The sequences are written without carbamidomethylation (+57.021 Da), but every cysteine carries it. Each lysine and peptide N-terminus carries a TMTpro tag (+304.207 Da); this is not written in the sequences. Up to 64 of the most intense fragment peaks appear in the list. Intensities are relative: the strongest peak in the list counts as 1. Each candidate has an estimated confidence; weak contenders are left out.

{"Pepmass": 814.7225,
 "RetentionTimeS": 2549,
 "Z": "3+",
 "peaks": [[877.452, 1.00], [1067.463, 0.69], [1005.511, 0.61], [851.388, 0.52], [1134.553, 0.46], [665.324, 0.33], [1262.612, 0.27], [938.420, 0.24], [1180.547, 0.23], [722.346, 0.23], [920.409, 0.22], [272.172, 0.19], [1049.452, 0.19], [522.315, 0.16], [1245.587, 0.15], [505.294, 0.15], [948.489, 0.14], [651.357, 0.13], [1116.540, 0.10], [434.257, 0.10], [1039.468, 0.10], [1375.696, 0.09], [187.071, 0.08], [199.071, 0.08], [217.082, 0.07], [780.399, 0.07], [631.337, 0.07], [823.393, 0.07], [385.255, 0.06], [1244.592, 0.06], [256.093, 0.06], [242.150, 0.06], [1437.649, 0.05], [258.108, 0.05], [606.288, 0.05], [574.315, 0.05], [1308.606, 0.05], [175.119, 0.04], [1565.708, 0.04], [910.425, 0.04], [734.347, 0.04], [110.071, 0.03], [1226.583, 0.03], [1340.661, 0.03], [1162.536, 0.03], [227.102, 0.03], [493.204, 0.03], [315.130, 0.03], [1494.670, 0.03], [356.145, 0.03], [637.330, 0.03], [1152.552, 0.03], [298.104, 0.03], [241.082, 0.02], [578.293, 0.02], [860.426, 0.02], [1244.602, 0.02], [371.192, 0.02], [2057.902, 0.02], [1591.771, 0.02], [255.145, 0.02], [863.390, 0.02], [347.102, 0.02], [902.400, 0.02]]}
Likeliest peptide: EACGESELQEGAPEEHLPR, 99%
Modified residues: only the fixed ones; Precursor mass error: +0.1 ppm; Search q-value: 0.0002; Precursor neutral mass: 2441.146 Da
Interpreted peaks: 110.07 is immonium H, 175.12 is y1, 187.07 is internal GE, 199.07 is internal ES-H2O, 217.08 is internal ES, 227.10 is internal PE, 242.15 is internal LQ, 255.15 is y2-NH3, 258.11 is internal QE, 272.17 is y2, 315.13 is internal QEG, 347.10 is internal CGE, 356.15 is internal PEE, 371.19 is internal ELQ, 385.26 is y3, 434.26 is b1, 493.20 is internal PEEH, 505.29 is b2, 522.32 is y4, 606.29 is internal PEEHL, 637.33 is a3, 651.36 is y5, 665.32 is b3, 722.35 is b4, 780.40 is y6, 823.39 is a5, 851.39 is b5, 860.43 is y7-NH3, 877.45 is y7, 910.43 is a6, 920.41 is b6-H2O, 938.42 is b6, 948.49 is y8, 1005.51 is y9, 1039.47 is a7, 1049.45 is b7-H2O, 1067.46 is b7, 1116.54 is y10-H2O, 1134.55 is y10, 1152.55 is a8, 1162.54 is b8-H2O, 1180.55 is b8, 1244.60 is y11-H2O, 1245.59 is y11-NH3, 1262.61 is y11, 1308.61 is b9, 1375.70 is y12, 1437.65 is b10, 1494.67 is b11, 1565.71 is b12, 1591.77 is y14, 2057.90 is b16

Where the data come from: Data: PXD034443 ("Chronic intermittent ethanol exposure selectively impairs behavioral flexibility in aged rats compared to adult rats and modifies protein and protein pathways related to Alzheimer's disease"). Taxon: Rattus norvegicus. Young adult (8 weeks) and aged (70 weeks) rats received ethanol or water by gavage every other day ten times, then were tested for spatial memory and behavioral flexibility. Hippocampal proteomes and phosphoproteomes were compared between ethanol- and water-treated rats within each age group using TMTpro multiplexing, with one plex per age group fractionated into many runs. Recorded for this sample: material: hippocampus; time: young adult (8 weeks old at start); tmt mix: ethanol gavage and water gavage rats; fraction: 22. Cleavage enzyme: trypsin. Data were collected on Q Exactive HF.